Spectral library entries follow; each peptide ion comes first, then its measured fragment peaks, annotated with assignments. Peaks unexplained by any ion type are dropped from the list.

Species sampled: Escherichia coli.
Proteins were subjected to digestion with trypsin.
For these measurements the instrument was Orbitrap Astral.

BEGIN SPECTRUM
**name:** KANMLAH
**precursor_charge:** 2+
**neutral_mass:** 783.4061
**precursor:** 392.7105
No. & m/e & Int. & assignment \\
1 & 110.071 & 28 & imm H \\
2 & 156.076 & 100 & y1 \\
3 & 227.113 & 23 & y2 \\
4 & 359.174 & 9 & internal NML \\
5 & 384.196 & 21 & parent-NH3++ \\
6 & 585.279 & 20 & y5 \\
7 & 629.344 & 10 & b6 \\
8 & 656.317 & 25 & y6 \\
END SPECTRUM
Certainty: 99%

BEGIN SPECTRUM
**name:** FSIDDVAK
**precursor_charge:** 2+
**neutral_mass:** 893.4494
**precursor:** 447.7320
No. & m/e & Int. & assignment \\
1 & 120.081 & 100 & imm F \\
2 & 129.102 & 15 & y1-H2O \\
3 & 130.086 & 11 & y1-NH3 \\
4 & 147.112 & 11 & y1 \\
5 & 207.112 & 26 & a2 \\
6 & 218.149 & 6 & y2 \\
7 & 235.107 & 11 & b2 \\
8 & 317.218 & 7 & y3 \\
9 & 547.273 & 7 & y5 \\
10 & 660.356 & 29 & y6 \\
11 & 747.386 & 37 & y7 \\
END SPECTRUM
Certainty: 99%